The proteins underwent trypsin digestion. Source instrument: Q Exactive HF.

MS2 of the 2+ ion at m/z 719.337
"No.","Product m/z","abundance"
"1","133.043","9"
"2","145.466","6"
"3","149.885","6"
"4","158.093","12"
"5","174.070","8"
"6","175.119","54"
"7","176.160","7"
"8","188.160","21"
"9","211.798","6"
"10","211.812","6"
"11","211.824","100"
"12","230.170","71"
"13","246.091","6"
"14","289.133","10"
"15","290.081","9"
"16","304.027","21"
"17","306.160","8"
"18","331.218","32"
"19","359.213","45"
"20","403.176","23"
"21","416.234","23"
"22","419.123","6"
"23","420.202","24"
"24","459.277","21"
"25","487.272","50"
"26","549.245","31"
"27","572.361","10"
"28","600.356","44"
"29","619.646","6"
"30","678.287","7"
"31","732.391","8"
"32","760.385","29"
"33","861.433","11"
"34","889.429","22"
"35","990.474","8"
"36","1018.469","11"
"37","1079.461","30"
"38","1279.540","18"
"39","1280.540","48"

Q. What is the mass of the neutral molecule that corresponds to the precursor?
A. 1436.659 Da; that is (m/z − 1.00728) times 2.

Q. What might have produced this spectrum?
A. [+229.1629]-EGALC[+57.0215]EENMR
Confidence in the match: 0.99

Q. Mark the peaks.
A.
* 230.170 = tag ion
* 175.119 = y1
* 487.272 = b3
* 359.213 = b1
* 600.356 = b4
* 331.218 = a1
* 549.245 = y4
* 1079.461 = y9
* 760.385 = b5
* 420.202 = y3
* 403.176 = y3-NH3
* 416.234 = b2
* 889.429 = b6
* 459.277 = a3
* 158.093 = y1-NH3
* 1018.469 = b7
* 861.433 = a6
* 572.361 = a4
* 289.133 = y2-NH3
* 133.043 = imm C(cam)
* 290.081 = internal C[+57.0215]E
* 990.474 = a7
* 732.391 = a5
* 306.160 = y2
* 678.287 = y5
* 246.091 = internal NM
* 419.123 = internal C[+57.0215]EE

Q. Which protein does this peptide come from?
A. Elongation factor 2 (Eef2, P58252), residues 689 to 698.

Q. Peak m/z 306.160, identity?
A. The peak at m/z 306.160 is assigned to y2, which represents the last 2 residues (MR), charge 1+.

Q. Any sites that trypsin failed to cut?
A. Count: 0.

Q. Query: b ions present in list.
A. b1, b2, b3, b4, b5, b6 and b7.